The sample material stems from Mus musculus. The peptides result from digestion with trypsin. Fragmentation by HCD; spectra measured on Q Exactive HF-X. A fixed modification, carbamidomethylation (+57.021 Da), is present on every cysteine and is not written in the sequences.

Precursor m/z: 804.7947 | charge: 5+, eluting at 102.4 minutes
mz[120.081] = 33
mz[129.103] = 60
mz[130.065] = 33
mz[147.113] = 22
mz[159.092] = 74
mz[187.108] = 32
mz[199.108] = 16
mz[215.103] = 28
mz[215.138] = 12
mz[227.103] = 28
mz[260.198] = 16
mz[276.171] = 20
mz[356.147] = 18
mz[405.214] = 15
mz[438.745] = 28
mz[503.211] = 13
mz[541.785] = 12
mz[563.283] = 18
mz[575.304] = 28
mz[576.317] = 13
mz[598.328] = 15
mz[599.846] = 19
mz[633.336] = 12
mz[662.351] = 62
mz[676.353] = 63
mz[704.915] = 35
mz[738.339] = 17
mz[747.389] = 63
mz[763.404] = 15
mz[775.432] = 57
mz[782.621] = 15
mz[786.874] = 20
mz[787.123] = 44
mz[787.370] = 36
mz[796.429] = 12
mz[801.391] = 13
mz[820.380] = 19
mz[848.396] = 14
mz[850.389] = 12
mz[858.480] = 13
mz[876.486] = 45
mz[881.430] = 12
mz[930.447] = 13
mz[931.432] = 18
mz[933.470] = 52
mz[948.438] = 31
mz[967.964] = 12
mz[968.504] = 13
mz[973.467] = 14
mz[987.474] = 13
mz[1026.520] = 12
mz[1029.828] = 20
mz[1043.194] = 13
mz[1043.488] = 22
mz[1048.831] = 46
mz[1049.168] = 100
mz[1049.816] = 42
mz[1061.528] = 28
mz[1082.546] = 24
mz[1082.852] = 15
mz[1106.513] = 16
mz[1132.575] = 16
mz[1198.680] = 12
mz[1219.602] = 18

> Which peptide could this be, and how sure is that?
* FKETGVITPEEFVAAGDHLVHHCPTWQWATGEELK: 99%

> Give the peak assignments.
imm F (120.081), y1-H2O (129.103), y1 (147.113), imm W (159.092), internal TP (199.108), internal IT (215.138), internal PE (227.103), y2 (260.198), b2 (276.171), internal PEE (356.147), b3 (405.214), b8(2+) (438.745), internal PEEF (503.211), b5 (563.283), y5 (575.304), b6 (662.351), y6 (676.353), y7 (747.389), b7 (775.432), precursor-NH3(5+) (801.391), y22(3+) (848.396), b8-H2O (858.480), b8 (876.486), y23(3+) (881.430), y24(3+) (930.447), y15-H2O(2+) (931.432), y8 (933.470), y25(3+) (973.467), b27(3+) (1029.828), y27(3+) (1048.831), y27(3+) iso1 (1049.168), y9 (1061.528)

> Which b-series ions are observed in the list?
b2, b3, b5, b6, b7, b8 and b27.

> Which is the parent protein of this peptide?
Ubiquitin-like-conjugating enzyme ATG3 (Atg3, Q9CPX6), residues 28 to 62.